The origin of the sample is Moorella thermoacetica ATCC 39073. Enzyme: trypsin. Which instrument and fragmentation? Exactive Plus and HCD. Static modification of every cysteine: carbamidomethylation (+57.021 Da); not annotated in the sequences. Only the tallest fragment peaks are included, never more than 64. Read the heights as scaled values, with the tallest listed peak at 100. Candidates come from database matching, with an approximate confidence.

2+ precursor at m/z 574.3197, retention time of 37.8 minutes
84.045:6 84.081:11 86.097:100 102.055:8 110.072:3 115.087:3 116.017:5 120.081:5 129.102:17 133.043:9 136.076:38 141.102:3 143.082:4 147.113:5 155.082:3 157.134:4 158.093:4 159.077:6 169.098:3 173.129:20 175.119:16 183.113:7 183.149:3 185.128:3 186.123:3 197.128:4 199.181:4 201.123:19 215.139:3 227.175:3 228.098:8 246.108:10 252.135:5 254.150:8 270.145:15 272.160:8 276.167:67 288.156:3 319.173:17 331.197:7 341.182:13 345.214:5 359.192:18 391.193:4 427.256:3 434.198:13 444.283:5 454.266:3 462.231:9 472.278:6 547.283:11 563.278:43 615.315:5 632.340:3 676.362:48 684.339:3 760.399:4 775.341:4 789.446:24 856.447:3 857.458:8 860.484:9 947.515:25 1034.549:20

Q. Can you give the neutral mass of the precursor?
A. 1146.625 Da, obtained as 2 × (m/z − 1.00728).

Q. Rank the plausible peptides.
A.
1. ISSALITADTR | very strong

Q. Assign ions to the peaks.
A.
m/z 86.097: imm. L/I
m/z 276.167: y2
m/z 676.362: y6
m/z 563.278: y5
m/z 947.515: y9
m/z 789.446: y7
m/z 173.129: a2
m/z 1034.549: y10
m/z 201.123: b2
m/z 359.192: b4
m/z 175.119: y1
m/z 270.145: b3-H2O
m/z 341.182: b4-H2O
m/z 246.108: internal SSA
m/z 860.484: y8
m/z 462.231: y4
m/z 254.150: internal SAL-H2O
m/z 228.098: internal SSA-H2O
m/z 272.160: internal SAL
m/z 183.113: b2-H2O
m/z 331.197: a4
m/z 472.278: b5
m/z 159.077: internal SA
m/z 444.283: a5
m/z 199.181: internal LI-CO
m/z 197.128: internal IT-H2O
m/z 157.134: internal AL-CO
m/z 158.093: y1-NH3
m/z 391.193: y3
m/z 227.175: internal LI
m/z 454.266: b5-H2O
m/z 185.128: internal AL
m/z 215.139: internal IT
m/z 288.156: b3

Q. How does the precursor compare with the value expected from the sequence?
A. The error is +0.3 ppm, given a calculated m/z of 574.3195.

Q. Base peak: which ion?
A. At m/z 86.097 the ion is imm. L/I, which denotes the immonium ion of leucine or isoleucine.

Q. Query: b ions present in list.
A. b2, b3, b4 and b5.